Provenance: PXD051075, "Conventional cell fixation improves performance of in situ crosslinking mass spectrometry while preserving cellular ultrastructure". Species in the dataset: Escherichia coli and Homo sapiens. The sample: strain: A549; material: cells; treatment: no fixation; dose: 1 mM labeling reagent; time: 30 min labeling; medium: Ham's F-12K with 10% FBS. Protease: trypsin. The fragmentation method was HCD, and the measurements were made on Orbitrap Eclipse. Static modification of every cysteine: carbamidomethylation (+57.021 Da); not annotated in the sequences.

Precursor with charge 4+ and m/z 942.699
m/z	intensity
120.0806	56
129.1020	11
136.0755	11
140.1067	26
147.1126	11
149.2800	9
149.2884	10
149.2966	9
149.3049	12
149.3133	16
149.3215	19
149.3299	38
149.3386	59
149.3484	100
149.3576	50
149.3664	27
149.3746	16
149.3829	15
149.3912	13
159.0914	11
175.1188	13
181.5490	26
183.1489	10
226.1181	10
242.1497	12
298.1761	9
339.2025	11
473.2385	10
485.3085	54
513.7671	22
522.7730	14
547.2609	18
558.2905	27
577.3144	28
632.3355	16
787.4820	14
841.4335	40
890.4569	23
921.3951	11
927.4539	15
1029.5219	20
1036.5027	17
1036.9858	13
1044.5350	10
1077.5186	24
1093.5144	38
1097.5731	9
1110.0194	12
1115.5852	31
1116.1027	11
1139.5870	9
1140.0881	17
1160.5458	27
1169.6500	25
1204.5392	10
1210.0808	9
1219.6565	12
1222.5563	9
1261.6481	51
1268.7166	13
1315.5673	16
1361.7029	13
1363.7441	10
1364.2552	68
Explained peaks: 147.1126 [y1], 577.3144 [y4], 1093.5144 [y9], 547.2609 [y9++], 1222.5563 [y10], 632.3355 [b5], 473.2385 [b8++], 1044.5350 [b9], 522.7730 [b9++], 1115.5852 [b10], 558.2905 [b10++], 1361.7029 [b12], 129.1020 [y1-H2O], 1029.5219 [y9-CH4SO], 1204.5392 [y10-H2O], 927.4539 [b8-H2O], 513.7671 [b9-H2O++], 1097.5731 [b10-H2O], 298.1761 [int PIS], 120.0806 [F immonium], 136.0755 [Y immonium], 159.0914 [W immonium]
Interpretation: K(+56.03)IGYNPDTVAFVPISGWNGDNMLEPSANM(+15.99)PWFK
Estimated confidence: 35%
Observed mass: 3766.767 Da